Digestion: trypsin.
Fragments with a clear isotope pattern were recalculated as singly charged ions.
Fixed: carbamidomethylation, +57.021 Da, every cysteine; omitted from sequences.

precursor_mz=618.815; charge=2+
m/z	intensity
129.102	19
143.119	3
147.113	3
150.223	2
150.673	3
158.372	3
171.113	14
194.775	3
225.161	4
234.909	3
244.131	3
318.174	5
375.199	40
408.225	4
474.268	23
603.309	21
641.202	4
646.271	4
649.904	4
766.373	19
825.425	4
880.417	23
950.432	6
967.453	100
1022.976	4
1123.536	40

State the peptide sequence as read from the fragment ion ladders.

The precursor's neutral mass is 1235.615 Da, given m/z 618.815 and charge 2+.

y series (read from the C-terminus; start 19.018, water plus a proton):
y1 147.113: +128.095 = K
y3 318.174: +171.061 = a gap that could be G + N
y4 375.199: +57.025 = G
y5 474.268: +99.069 = V
y6 603.309: +129.041 = E
y7 766.373: +163.064 = Y
y8 880.417: +114.044 = N
y9 967.453: +87.036 = S
y ion 1123.536: +156.083 = a gap that could be R, or G + V
How far from the last y ion to MH+? 113.09 = L/I

That gives L[156.083]SNYEVG[171.061]K; these steps do not settle the rest. Mass does not tell L from I, so L stands for either.

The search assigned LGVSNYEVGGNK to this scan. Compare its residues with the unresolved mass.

156.083: GV, 156.090 by calculation
171.061: GN, 171.064 by calculation
The peptide's calculated mass is 1235.615 Da.

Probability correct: 98%
Annotation: y1-H2O+ (129.102), a2+ (143.119), y1+ (147.113), b2+ (171.113), y2-NH3+ (244.131), y3+ (318.174), y4+ (375.199), y5+ (474.268), y6+ (603.309), y7+ (766.373), y8+ (880.417), y9-NH3+ (950.432), y9+ (967.453), y11+ (1123.536)